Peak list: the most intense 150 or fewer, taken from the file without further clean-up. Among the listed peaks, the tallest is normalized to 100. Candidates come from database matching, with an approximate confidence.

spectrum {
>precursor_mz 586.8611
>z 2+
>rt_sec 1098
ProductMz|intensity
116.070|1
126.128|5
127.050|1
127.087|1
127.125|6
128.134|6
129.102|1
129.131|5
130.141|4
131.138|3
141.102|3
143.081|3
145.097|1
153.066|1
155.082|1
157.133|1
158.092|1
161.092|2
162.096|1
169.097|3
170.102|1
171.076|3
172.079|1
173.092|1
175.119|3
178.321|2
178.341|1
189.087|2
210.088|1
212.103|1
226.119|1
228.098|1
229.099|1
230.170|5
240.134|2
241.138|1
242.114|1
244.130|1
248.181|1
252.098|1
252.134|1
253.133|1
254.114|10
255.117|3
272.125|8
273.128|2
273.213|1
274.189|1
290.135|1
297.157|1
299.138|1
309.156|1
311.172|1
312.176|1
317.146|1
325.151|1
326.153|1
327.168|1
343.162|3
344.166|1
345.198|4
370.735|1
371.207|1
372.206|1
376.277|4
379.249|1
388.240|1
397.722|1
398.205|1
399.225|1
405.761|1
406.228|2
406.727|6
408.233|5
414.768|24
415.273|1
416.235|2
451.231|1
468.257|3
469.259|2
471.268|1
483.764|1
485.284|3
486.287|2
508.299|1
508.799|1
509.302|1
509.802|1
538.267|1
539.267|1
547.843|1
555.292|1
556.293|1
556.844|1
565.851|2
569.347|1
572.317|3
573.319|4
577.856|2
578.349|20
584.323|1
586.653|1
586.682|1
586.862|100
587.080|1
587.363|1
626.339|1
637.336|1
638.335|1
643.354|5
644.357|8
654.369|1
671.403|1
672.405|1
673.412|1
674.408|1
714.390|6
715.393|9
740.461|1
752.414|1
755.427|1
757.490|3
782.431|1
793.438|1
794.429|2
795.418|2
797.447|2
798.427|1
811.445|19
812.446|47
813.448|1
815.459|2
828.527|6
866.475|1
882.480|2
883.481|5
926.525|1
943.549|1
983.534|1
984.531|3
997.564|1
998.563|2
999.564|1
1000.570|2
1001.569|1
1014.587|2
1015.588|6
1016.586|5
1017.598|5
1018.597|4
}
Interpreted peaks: 376.277 y1 +K(+229.16), 757.490 y5, 379.249 y5^2, 828.527 y6 +A, 414.768 y6^2, 345.198 b1 +(+229.16)-D, 416.235 b2 +A, 584.323 b4 +PA, 797.447 b6 +GR, 399.225 b6^2, 740.461 y5-NH3, 370.735 y5-NH3^2, 388.240 a2, 577.856 precursor-H2O^2, 578.349 precursor-NH3^2, 586.862 precursor^2, 226.119 int(PAG), 240.134 int(APA), 297.157 int(APAG), 230.170 whole tag, 126.128 reporter, 127.125 reporter, 128.134 reporter, 129.131 reporter, 130.141 reporter, 131.138 reporter, 241.138 int(APA) M+1, 415.273 y6^2 M+1, 587.363 precursor^2 M+1
Possible peptides:
#1 (+229.16)-DAPAGRK(+229.16)	leaning

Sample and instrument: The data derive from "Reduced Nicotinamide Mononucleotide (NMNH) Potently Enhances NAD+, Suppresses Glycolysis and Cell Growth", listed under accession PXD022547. Sampled organism(s): Homo sapiens. Sample details: material: cultured cells. The protease here was trypsin. The fragmentation method was HCD, and the measurements were made on Orbitrap Fusion Lumos.